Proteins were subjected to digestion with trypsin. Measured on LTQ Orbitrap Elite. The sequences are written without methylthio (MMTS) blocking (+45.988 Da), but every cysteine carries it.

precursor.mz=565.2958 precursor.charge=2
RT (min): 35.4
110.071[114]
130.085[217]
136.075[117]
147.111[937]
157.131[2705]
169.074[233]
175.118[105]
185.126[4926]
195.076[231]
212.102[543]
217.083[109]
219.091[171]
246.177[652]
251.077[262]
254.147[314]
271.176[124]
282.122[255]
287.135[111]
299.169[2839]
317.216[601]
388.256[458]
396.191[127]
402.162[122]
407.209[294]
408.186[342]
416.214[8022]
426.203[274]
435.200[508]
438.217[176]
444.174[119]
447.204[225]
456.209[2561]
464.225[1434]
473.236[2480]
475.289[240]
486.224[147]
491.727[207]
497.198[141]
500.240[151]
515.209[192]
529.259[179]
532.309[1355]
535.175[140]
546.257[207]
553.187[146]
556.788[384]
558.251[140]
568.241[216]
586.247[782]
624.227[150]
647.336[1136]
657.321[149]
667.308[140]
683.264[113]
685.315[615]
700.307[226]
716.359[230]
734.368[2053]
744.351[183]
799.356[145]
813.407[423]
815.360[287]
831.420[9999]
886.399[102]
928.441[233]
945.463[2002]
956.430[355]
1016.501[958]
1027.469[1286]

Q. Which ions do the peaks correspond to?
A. y1 at 147.11, y3 at 317.22, y4 at 388.26, y5 at 475.29, y6 at 532.31, y7 at 647.34, y8 at 734.37, y9 at 831.42, y9++ at 416.21, y10 at 945.46, y10++ at 473.24, y11 at 1016.50, b2 at 185.13, b3 at 299.17, y1-NH3 at 130.09, y8-H2O at 716.36, y9-H2O at 813.41, y9-H2O++ at 407.21, y10-NH3 at 928.44, y10-H2O++ at 464.23, y11-NH3++ at 500.24, a2 at 157.13, a3 at 271.18, p-NH3++ at 556.79, int. NP at 212.10, int. GSAA at 287.14, int. PSDGS at 444.17, int. PSDGSA at 515.21

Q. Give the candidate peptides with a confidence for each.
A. LANPSDGSAAVK
Assignment confidence: confident

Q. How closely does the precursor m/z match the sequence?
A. The error is -0.4 ppm relative to the theoretical m/z of 565.2960.

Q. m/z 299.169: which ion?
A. That peak, m/z 299.169, is b3: the first 3 residues (LAN), charge 1+.

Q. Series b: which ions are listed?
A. b2 and b3.